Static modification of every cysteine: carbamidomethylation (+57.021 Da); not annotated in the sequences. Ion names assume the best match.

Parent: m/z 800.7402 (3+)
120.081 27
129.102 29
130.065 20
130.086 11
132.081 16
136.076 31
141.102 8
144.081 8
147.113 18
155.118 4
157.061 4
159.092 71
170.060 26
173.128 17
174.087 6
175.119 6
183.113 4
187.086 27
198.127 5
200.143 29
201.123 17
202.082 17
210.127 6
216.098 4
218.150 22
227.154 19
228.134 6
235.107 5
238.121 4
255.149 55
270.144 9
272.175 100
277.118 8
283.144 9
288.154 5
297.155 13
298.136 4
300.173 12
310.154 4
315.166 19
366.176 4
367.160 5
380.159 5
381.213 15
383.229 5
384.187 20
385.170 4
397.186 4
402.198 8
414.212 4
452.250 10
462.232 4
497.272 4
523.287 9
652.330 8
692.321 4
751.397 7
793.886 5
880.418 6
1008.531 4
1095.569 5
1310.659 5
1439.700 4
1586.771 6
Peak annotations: 120.081 [immonium F], 129.102 [y1-H2O], 130.086 [y1-NH3], 136.076 [immonium Y], 147.113 [y1], 159.092 [immonium W], 174.087 [int(NS-CO)], 201.123 [y2-NH3], 202.082 [int(NS)], 216.098 [int(NT)], 218.150 [y2], 228.134 [int(IN)], 235.107 [int(AY)], 270.144 [int(SLS-H2O)], 272.175 [a2], 277.118 [int(FE)], 288.154 [int(SLS)], 297.155 [int(INS-H2O)], 300.173 [b2], 315.166 [int(INS)], 381.213 [y3], 397.186 [b3-NH3], 402.198 [int(NSLS)], 414.212 [b3], 452.250 [y4], 523.287 [y5], 652.330 [y6], 751.397 [y7], 793.886 [y14++], 1008.531 [y9], 1095.569 [y10], 1310.659 [y12], 1439.700 [y13], 1586.771 [y14]
Best match: WINSLSIFENTSKEVEAAYAK
Confidence: firm
PTMs: none; Backbone bonds with an ion: 14 of 20; Protein: Outer membrane hemin-binding protein A (TDE_2056, Q73L10); Position in protein: 230-250; Protein's organism: Treponema denticola; Residues the ladder does not order: W1-I2, S4-I7, N10-T11, K13-E14

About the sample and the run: The sample was obtained from Treponema denticola ATCC 35405. Cleaved with trypsin. Acquisition instrument: Q Exactive.